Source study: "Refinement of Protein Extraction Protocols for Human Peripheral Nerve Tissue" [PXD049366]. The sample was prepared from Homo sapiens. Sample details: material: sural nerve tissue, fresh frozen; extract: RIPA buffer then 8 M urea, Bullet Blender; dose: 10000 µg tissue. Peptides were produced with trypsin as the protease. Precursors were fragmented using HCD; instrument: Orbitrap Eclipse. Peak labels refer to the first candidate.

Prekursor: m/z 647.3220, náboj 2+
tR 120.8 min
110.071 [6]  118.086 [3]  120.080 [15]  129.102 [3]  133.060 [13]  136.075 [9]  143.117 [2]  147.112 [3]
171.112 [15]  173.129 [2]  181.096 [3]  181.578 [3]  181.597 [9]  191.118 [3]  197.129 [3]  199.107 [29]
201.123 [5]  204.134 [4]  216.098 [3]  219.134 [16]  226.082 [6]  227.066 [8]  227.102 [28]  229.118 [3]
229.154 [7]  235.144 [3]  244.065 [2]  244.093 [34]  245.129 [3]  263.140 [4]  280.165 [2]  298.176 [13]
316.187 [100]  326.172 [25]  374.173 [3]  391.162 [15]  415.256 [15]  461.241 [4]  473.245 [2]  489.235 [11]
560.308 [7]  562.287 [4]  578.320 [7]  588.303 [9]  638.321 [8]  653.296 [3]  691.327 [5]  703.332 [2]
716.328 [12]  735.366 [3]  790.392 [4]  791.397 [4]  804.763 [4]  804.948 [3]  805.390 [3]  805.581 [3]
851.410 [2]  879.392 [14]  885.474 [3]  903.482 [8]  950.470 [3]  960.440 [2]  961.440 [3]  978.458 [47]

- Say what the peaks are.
  118.086 [y1+] | 120.080 [Imm-F] | 136.075 [Imm-Y] | 171.112 [internal-PT-CO] | 181.096 [internal-PT-H2O] | 197.129 [internal-VP] | 199.107 [internal-PT] | 201.123 [y2-H2O+] | 216.098 [a2+] | 219.134 [y2+] | 226.082 [b2-H2O+] | 227.066 [b2-NH3+] | 227.102 [internal-PE] | 229.118 [internal-EV] | 235.144 [internal-VY-CO] | 244.093 [b2+] | 245.129 [internal-FP] | 263.140 [internal-VY] | 298.176 [y3-H2O+] | 316.187 [y3+] | 326.172 [internal-PEV] | 374.173 [internal-FPE] | 391.162 [b3+] | 415.256 [y4+] | 461.241 [internal-YVPT] | 489.235 [internal-PEVY] | 560.308 [y5-H2O+] | 578.320 [y5+] | 588.303 [internal-PEVYV] | 638.321 [precursor-H2O++] | 716.328 [b6+] | 879.392 [b7+] | 885.474 [y8-H2O+] | 903.482 [y8+] | 960.440 [b8-H2O+] | 961.440 [b8-NH3+] | 978.458 [b8+]

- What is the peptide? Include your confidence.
  DQFPEVYVPTV
Assignment confidence: 0.99